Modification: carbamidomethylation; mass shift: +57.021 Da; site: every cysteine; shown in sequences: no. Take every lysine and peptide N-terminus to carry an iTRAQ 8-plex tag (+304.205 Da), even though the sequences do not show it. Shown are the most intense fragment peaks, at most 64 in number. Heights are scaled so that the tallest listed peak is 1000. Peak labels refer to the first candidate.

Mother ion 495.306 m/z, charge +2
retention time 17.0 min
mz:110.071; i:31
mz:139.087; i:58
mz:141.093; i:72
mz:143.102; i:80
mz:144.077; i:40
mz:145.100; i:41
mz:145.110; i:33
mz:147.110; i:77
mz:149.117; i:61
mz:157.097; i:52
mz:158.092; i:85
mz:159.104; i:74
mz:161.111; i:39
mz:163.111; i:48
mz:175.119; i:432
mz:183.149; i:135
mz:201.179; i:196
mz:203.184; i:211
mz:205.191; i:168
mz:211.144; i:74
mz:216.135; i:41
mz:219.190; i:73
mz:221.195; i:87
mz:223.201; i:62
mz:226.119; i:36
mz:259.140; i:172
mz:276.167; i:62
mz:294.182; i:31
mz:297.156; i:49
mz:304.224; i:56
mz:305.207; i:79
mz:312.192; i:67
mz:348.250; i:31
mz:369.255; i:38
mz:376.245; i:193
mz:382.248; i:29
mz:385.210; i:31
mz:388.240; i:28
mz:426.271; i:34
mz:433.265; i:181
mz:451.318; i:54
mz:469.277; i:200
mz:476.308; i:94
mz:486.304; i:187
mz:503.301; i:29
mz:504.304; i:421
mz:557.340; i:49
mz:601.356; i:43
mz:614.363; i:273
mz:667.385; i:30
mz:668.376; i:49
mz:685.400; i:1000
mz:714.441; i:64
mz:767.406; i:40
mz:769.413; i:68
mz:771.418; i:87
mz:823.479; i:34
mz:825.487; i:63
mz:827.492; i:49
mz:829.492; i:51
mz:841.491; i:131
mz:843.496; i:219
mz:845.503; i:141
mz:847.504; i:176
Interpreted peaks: 175.119 (y(1)+), 276.167 (y(2)+), 486.304 (y(4)+), 557.340 (y(5)+), 614.363 (y(6)+), 376.245 (b(1)+), 433.265 (b(2)+), 504.304 (b(3)+), 601.356 (b(4)+), 714.441 (b(5)+), 158.092 (y(1)-NH3+), 259.140 (y(2)-NH3+), 469.277 (y(4)-NH3+), 348.250 (a(1)+), 476.308 (a(3)+), 226.119 (int(GAP)), 294.182 (int(PIT-H2O)), 312.192 (int(PIT))
Potential peptides:
  AGAPITR - secure
Modified residues: only the fixed ones
Elemental formula: C36[13C]7H76N13[15N]O12
Monoisotopic mass: 988.5972 Da
Cleavages seen: 6 of 6
Neutral mass: 988.597 Da

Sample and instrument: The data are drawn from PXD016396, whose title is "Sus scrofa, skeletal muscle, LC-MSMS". The sample under study is from Sus scrofa domesticus. The sample: run type: fraction series; strain: Duroc x Landrace x Large White crossbred; material: longissimus dorsi skeletal muscle; multiplexed diets: control (1.31% lysine), lysine deficiency (0.83% lysine), lysine rescue, pooled reference; fraction: 14. The digestion used trypsin. Instrument = Orbitrap Fusion; fragmentation = HCD.